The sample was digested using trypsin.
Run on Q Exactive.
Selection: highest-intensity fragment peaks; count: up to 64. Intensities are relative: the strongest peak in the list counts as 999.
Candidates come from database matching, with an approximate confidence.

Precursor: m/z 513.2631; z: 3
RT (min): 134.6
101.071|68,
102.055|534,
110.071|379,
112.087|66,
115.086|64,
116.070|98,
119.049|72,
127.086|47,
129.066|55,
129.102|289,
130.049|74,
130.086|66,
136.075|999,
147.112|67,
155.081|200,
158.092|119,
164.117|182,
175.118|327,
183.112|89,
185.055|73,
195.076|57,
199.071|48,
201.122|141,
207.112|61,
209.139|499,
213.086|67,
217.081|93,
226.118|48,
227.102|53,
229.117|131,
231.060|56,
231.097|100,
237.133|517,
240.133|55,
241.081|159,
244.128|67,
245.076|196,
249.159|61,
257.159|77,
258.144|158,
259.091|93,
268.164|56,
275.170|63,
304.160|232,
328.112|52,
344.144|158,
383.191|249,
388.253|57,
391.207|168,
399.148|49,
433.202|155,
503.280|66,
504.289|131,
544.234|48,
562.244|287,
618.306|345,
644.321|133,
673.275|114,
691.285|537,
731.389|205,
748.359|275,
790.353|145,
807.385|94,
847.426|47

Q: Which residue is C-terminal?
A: K (lysine).

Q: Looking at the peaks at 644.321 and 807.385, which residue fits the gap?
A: The separation is 163.064, consistent with tyrosine (Y) at residue mass 163.063.

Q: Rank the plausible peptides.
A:
- VKDTEAYIDDLQK	secure, 99%

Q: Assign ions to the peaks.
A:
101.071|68 Q immonium,
102.055|534 E immonium,
110.071|379 ?,
112.087|66 ?,
115.086|64 ?,
116.070|98 ?,
119.049|72 ?,
127.086|47 ?,
129.066|55 ?,
129.102|289 y1-H2O+,
130.049|74 ?,
130.086|66 y1-NH3+,
136.075|999 Y immonium,
147.112|67 y1+,
155.081|200 ?,
158.092|119 ?,
164.117|182 ?,
175.118|327 ?,
183.112|89 ?,
185.055|73 ?,
195.076|57 ?,
199.071|48 ?,
201.122|141 ?,
207.112|61 ?,
209.139|499 ?,
213.086|67 ?,
217.081|93 ?,
226.118|48 ?,
227.102|53 ?,
229.117|131 ?,
231.060|56 ?,
231.097|100 ?,
237.133|517 ?,
240.133|55 ?,
241.081|159 ?,
244.128|67 ?,
245.076|196 ?,
249.159|61 ?,
257.159|77 y2-H2O+,
258.144|158 y2-NH3+,
259.091|93 ?,
268.164|56 ?,
275.170|63 y2+,
304.160|232 ?,
328.112|52 ?,
344.144|158 IDD internal,
383.191|249 ?,
388.253|57 y3+,
391.207|168 ?,
399.148|49 ?,
433.202|155 ?,
503.280|66 y4+,
504.289|131 ?,
544.234|48 ?,
562.244|287 ?,
618.306|345 y5+,
644.321|133 b6+,
673.275|114 ?,
691.285|537 ?,
731.389|205 y6+,
748.359|275 ?,
790.353|145 b7-NH3+,
807.385|94 b7+,
847.426|47 ?

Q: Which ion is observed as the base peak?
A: The identity of the m/z 136.075 peak is Y immonium: the immonium ion of tyrosine.

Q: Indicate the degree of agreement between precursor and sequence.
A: The deviation from the calculated m/z of 513.2630 is +0.2 ppm.

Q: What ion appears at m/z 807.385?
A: The ion observed at m/z 807.385 is b7+. It represents the first 7 residues (VKDTEAY), charge 1+.

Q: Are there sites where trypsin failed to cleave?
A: 1 missed, following K2.